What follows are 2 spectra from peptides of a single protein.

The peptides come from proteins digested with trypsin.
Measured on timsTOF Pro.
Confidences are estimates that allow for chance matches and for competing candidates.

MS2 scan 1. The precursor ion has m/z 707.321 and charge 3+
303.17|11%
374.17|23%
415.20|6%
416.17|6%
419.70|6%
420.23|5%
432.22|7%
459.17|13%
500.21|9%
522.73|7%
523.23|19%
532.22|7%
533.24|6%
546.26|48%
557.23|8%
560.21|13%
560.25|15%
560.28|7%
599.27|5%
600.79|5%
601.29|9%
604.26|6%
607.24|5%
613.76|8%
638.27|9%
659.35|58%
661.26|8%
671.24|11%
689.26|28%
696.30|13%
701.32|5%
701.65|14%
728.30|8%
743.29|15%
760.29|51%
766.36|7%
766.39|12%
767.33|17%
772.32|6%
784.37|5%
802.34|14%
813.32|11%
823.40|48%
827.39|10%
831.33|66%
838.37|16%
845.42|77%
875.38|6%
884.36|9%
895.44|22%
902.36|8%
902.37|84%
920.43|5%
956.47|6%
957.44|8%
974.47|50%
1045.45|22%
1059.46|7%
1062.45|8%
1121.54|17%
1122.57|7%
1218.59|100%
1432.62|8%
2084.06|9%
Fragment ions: y2+ (303.17); y3+ (432.22); y4+ (546.26); y5+ (659.35); y6+ (845.42); y7+ (974.47); y8+ (1121.54); y9+ (1218.59); b4+ (459.17); b5+ (560.21); b6+ (689.26); b7+ (760.29); b8+ (831.33); b8++ (416.17); b9+ (902.37); b10++ (500.21); b12++ (638.27); y7-H2O+ (956.47); y7-NH3+ (957.44); y9-H2O++ (600.79); b6-H2O+ (671.24); b7-CH4SO+ (696.30); b8-CH4SO+ (767.33); b8-H2O+ (813.32); b9-CH4SO+ (838.37); b9-H2O+ (884.36); a5+ (532.22); a6+ (661.26); prec-H2O+++ (701.32); prec-NH3+++ (701.65); internal PFE (374.17); internal PFEW (560.25)
Putative IDs:
- SSHM[+15.9949]TEAAAPFEWLNEQR, probability 99%

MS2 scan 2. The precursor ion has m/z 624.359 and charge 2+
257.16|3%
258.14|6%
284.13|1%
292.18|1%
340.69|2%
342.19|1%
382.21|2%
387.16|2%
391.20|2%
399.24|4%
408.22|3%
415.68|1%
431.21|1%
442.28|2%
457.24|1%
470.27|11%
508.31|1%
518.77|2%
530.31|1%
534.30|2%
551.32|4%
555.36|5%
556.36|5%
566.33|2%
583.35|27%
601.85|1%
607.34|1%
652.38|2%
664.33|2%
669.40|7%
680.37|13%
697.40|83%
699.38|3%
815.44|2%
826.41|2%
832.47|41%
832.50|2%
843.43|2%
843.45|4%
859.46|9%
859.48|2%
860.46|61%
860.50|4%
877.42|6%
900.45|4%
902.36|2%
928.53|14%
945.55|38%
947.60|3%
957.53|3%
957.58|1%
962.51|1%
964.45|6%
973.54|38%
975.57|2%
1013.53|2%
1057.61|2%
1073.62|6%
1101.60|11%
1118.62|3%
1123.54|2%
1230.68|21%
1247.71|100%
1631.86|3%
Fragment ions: y4+ (551.32); b3+ (399.24); b4+ (470.27); b5+ (583.35); b5++ (292.18); b6+ (697.40); b7+ (860.46); b8+ (973.54); b9+ (1101.60); y2-H2O+ (257.16); y2-NH3+ (258.14); y7-NH3+ (832.47); b3-NH3+ (382.21); b5-NH3+ (566.33); b6-NH3+ (680.37); b6-NH3++ (340.69); b7-NH3+ (843.43); a4+ (442.28); a5+ (555.36); a6+ (669.40); a8+ (945.55); prec+ (1247.71); internal INY (391.20)
Putative IDs:
- RLEAINYIQK, probability 99%

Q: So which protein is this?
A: Venom factor isoform X1 (LOC106592053, A0ABM3DZ83, Salmo salar).